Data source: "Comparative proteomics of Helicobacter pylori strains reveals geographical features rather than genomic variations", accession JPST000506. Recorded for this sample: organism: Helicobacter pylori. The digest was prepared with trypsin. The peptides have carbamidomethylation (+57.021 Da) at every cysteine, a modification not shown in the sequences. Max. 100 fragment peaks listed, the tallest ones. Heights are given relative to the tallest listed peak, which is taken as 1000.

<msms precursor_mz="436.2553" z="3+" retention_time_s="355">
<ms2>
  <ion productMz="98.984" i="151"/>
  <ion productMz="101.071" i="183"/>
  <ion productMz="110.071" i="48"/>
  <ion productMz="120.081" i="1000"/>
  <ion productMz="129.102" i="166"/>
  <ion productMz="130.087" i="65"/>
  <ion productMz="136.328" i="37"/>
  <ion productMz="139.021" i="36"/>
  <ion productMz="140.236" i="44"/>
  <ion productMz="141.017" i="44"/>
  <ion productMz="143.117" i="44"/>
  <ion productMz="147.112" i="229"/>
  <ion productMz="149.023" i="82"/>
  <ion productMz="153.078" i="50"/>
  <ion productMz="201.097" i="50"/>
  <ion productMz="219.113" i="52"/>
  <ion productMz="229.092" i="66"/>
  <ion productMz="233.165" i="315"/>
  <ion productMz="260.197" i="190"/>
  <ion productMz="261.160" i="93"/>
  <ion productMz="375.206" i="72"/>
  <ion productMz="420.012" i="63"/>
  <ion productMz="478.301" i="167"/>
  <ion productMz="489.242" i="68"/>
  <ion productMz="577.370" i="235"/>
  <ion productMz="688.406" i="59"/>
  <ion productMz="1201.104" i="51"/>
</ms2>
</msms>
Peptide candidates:
1. FINNLQVAFLK	35%
2. FINNLQVAFIK	30%
3. FINNIQVAFLK	30%
Observed mass: 1305.744 Da
Assignments (best match): 101.071 [immonium Q]; 120.081 [immonium F]; 129.102 [y1-H2O]; 130.087 [y1-NH3]; 147.112 [y1]; 201.097 [NN-CO internal]; 219.113 [AF internal]; 229.092 [NN internal]; 233.165 [a2]; 260.197 [y2]; 261.160 [b2]; 375.206 [b3]; 478.301 [y4]; 489.242 [b4]; 577.370 [y5]; 688.406 [y6-NH3]